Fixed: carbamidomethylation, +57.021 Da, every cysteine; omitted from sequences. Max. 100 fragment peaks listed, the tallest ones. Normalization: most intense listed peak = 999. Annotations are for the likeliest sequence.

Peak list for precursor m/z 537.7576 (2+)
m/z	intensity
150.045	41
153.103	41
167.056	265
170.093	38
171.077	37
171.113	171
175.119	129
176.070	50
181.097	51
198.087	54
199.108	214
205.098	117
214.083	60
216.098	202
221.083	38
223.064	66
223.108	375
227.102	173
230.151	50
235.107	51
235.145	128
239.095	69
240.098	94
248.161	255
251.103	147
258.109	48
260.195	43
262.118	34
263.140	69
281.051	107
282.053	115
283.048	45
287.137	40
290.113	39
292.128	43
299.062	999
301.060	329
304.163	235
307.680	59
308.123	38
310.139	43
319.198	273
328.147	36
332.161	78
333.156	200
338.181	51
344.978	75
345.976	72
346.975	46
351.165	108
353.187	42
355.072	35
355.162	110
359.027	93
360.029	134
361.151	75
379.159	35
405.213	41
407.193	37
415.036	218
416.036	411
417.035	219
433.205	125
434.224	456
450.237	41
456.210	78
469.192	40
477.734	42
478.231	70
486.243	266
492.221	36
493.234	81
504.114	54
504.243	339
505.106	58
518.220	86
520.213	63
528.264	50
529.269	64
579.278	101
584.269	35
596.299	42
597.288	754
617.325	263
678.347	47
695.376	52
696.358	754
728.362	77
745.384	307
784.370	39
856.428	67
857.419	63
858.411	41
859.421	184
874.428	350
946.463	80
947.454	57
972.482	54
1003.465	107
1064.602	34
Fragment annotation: 248.161 y2; 319.198 y3; 434.224 y4; 597.288 y5; 696.358 y6; 859.421 y7; 1003.465 y9; 216.098 b3; 379.159 b4; 478.231 b5; 230.151 y2-H2O; 579.278 y5-H2O; 678.347 y6-H2O; 493.234 y9-H2O^2; 198.087 b3-H2O; 361.151 b4-H2O; 351.165 a4; 450.237 a5; 290.113 int GSY-H2O; 308.123 int GSY; 407.193 int GSYV
Plausible peptides:
1. AGSYVYN[+0.9840]ATK: 99%
Elemental formula: C48H71N11O17
Monoisotopic mass: 1073.5029 Da
Backbone bonds with an ion: 7 of 9
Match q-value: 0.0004
Taxon: Aquifex aeolicus
Order not fixed by the main ion series: G2-S3, T9-K10

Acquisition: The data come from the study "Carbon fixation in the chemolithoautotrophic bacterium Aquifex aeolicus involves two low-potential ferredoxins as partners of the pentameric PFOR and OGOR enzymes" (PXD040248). This one is from Aquifex aeolicus. Sample details: strain: VF5; material: cells; medium: SME mineral medium with thiosulfate under H2/CO2; time: late exponential phase; extract: total protein extract (5% SDS), S-Trap digestion. Enzyme used for proteolysis: trypsin. Instrument: Q Exactive; fragmentation: HCD.